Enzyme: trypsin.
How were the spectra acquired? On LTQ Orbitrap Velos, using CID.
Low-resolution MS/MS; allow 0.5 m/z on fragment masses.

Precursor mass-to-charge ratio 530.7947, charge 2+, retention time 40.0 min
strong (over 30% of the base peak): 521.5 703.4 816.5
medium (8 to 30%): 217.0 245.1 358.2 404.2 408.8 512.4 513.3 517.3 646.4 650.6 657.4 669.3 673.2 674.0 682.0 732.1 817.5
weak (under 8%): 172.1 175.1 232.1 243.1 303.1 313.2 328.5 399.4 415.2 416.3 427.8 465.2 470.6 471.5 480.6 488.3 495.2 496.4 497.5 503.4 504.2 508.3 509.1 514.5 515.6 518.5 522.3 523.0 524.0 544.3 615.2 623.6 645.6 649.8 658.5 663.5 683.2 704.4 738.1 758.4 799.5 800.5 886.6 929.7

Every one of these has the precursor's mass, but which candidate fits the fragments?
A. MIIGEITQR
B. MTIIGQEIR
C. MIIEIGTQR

Candidate A, MIIGEITQR.

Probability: 99%
Assignments: 175.1 y1, 217.0 a2, 245.1 b2, 303.1 y2, 358.2 b3, 404.2 y3, 408.8 y7++, 415.2 b4, 517.3 y4, 521.5 precursor-H2O++, 544.3 b5, 646.4 y5, 657.4 b6, 658.5 b6 M+1, 703.4 y6, 704.4 y6 M+1, 758.4 b7, 799.5 y7-NH3, 800.5 y7-NH3 M+1, 816.5 y7, 817.5 y7 M+1, 886.6 b8, 929.7 y8